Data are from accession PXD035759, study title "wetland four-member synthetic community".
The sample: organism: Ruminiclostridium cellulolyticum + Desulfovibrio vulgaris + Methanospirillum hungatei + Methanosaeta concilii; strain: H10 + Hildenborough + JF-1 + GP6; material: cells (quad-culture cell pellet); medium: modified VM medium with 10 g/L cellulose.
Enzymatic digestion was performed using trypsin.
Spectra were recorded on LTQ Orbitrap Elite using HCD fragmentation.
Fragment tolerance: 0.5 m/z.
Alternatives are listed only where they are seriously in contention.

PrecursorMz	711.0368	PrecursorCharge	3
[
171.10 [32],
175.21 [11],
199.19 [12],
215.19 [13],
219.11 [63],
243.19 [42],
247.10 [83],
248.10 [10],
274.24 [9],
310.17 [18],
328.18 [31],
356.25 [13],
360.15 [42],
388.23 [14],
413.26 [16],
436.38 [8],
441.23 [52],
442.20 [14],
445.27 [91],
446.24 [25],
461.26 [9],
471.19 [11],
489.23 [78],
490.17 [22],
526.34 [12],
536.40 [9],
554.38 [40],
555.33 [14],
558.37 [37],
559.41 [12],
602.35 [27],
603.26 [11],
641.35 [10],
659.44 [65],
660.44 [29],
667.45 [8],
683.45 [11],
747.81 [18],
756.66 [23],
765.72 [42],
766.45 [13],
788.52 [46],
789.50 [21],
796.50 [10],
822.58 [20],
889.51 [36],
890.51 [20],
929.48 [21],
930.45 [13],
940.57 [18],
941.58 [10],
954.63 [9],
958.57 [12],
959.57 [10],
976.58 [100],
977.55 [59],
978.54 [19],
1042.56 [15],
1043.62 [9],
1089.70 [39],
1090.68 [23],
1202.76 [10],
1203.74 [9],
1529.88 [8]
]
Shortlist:
#1 DMLEIPTEIISTETLGNVR (very high, 99%)
Mass error: +0.3 ppm
Explained intensity: 70%
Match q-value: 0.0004
Protein's organism: Ruminiclostridium cellulolyticum
Order taken from the database: D1-M2, P6-E8
Annotated peaks: y1 at 175.21; a2 at 219.11; b2 at 247.10; y2 at 274.24; b3 at 360.15; y3 at 388.23; y4 at 445.27; y4 iso1 at 446.24; a4 at 461.26; b4-H2O at 471.19; b4 at 489.23; b4 iso1 at 490.17; y10-H2O++ at 536.40; y5 at 558.37; y5 iso1 at 559.41; b5 at 602.35; b5 iso1 at 603.26; y6-H2O at 641.35; y6 at 659.44; y6 iso1 at 660.44; y14-H2O++ at 756.66; y14++ at 765.72; y7 at 788.52; y7 iso1 at 789.50; y8 at 889.51; y8 iso1 at 890.51; b8 at 929.48; b8 iso1 at 930.45; y9-H2O at 958.57; y9 at 976.58; y9 iso1 at 977.55; b9 at 1042.56; b9 iso1 at 1043.62; y10 at 1089.70; y10 iso1 at 1090.68; y11 at 1202.76; y14 at 1529.88